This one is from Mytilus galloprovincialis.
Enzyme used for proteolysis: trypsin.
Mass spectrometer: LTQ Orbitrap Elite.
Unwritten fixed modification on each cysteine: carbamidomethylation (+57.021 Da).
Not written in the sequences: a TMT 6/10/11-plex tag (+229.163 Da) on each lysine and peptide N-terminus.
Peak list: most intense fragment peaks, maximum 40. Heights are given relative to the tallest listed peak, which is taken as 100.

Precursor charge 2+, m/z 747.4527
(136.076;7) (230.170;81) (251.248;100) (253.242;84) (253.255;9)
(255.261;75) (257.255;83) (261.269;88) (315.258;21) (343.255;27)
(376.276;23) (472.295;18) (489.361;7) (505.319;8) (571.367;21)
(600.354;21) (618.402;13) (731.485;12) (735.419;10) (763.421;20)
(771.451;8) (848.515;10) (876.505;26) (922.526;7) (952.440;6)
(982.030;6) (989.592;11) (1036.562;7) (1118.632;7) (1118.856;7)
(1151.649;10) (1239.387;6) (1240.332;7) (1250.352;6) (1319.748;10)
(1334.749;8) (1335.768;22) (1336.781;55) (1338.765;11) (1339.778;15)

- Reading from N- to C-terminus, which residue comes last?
  Lysine (K).

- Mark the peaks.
  376.276 y1 +K
505.319 y2 +E
618.402 y3 +L
731.485 y4 +L
1151.649 y7 +EQY
343.255 b1 +I
472.295 b2 +E
600.354 b3 +Q
763.421 b4 +Y
876.505 b5 +L
989.592 b6 +L
1118.632 b7 +E
315.258 a1
735.419 a4
136.076 imm. Y
230.170 cleaved tag

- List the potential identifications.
  IEQYLLEK
How sure: 0.99
Next best: n/a

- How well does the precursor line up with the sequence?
  The calculated value is m/z 747.4526, and the resulting error is +0.1 ppm.

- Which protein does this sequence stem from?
  Myosin VII (MGAL_10B076755, A0A8B6H951), residues 238 to 245.

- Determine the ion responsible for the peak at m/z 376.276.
  Ion: y1. m/z: 376.276. Corresponds to the last residue (K), charge 1+.

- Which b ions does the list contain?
  b1, b2, b3, b4, b5, b6 and b7.